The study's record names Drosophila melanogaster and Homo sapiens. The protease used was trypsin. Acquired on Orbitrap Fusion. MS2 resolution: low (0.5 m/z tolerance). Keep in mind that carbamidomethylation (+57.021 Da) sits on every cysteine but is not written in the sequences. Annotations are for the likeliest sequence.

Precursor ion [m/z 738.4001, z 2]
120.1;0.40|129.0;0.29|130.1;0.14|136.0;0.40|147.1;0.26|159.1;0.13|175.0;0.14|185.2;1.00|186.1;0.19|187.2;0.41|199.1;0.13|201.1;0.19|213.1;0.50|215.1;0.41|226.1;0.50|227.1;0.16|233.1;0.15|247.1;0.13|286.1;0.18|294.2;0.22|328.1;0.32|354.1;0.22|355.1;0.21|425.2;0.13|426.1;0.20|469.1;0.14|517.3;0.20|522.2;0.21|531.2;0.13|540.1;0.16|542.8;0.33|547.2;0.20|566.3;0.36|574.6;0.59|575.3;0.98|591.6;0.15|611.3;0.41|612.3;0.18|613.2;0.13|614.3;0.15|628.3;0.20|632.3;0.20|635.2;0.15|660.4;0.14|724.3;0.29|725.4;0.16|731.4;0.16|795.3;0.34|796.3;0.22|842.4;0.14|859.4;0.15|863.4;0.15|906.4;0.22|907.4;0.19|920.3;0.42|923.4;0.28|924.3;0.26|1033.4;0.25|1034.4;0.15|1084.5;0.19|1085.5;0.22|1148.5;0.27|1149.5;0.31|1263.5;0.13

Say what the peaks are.
120.1 [Imm-F] | 129.0 [y1-H2O] | 147.1 [y1] | 185.2 [a2] | 213.1 [b2] | 294.2 [y2] | 328.1 [b3] | 425.2 [b4] | 574.6 [y10++] | 611.3 [y5] | 612.3 [y5 isotope] | 632.3 [y11++] | 724.3 [y6] | 725.4 [y6 isotope] | 795.3 [y7] | 796.3 [y7 isotope] | 906.4 [y8-NH3] | 923.4 [y8] | 1148.5 [y10] | 1263.5 [y11]

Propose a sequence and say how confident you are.
1. IVDPQQALGM(ox)LFK (almost certain)

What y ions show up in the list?
y1, y2, y5, y6, y7, y8, y10 and y11.

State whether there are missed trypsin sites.
Missed cleavages: none.